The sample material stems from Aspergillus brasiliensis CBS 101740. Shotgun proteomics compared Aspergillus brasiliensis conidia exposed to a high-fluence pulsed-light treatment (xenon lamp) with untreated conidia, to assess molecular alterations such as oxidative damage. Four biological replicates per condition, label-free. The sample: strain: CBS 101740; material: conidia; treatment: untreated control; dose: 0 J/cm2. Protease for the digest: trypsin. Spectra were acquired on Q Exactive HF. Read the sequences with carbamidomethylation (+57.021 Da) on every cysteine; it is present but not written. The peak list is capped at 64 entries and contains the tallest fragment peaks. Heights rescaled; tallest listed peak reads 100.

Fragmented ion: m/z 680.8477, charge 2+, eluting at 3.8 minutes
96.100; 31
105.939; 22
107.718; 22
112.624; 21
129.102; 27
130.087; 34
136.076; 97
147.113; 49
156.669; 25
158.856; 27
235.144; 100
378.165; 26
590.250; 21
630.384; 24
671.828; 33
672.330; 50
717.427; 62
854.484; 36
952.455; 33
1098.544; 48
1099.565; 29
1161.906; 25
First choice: YVDEHSKNQLK
Confidence in the match: 99%
Modified residues: none | Molecular formula: C59H93N17O20 | Monoisotopic mass: 1359.6783 Da | Mass error: +1.9 ppm | Share of listed intensity explained: 70% | Protein match: 40S ribosomal protein S16 (ASPBRDRAFT_144840, A0A1L9UX61) | Location: 96-106 | Precursor neutral mass: 1359.681 Da | Order not shown by the fragments: Y1-V2, K7-L10
Labelled peaks:
235.14 → a2+
136.08 → Imm-Y
717.43 → y6+
672.33 → precursor-NH3++
147.11 → y1+
1098.54 → y9+
854.48 → y7+
130.09 → y1-NH3+
671.83 → precursor-H2O++
129.10 → y1-H2O+
378.17 → b3+
630.38 → y5+